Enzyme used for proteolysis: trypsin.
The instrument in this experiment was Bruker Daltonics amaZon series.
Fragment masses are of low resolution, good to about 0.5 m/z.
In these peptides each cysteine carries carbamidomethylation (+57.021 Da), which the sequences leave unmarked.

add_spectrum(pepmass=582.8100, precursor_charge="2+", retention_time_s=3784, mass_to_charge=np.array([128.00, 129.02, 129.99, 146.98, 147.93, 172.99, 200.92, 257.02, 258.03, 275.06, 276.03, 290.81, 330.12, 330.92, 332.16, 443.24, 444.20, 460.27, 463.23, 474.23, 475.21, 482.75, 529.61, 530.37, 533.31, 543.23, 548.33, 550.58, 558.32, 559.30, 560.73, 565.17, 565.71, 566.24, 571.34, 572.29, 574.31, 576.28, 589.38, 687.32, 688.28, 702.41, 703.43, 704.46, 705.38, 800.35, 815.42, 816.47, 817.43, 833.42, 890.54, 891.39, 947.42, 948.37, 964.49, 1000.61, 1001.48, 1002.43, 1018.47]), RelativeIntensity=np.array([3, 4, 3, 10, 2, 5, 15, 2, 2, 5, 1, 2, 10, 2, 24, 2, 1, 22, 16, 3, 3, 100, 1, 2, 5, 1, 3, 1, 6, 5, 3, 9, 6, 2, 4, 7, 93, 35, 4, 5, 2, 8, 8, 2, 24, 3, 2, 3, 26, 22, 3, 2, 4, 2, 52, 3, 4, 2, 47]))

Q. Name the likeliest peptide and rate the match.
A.
1) VTFDIEQGQK (very strong, 99%)

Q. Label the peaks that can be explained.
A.
146.98: y(1)
275.06: y(2)
332.16: y(3)
460.27: y(4)
589.38: y(5)
702.41: y(6)
817.43: y(7)
964.49: y(8)
482.75: y(8)(2+)
533.31: y(9)(2+)
463.23: b(4)
576.28: b(5)
705.38: b(6)
833.42: b(7)
890.54: b(8)
1018.47: b(9)
129.02: y(1)-18
443.24: y(4)-17
571.34: y(5)-18
572.29: y(5)-17
800.35: y(7)-17
947.42: y(8)-17
330.12: b(3)-18
558.32: b(5)-18
687.32: b(6)-18
815.42: b(7)-18
816.47: b(7)-17
1000.61: b(9)-18
1001.48: b(9)-17
548.33: a(5)
688.28: b(6)-18 M+1
948.37: y(8)-17 M+1
1002.43: b(9)-17 M+1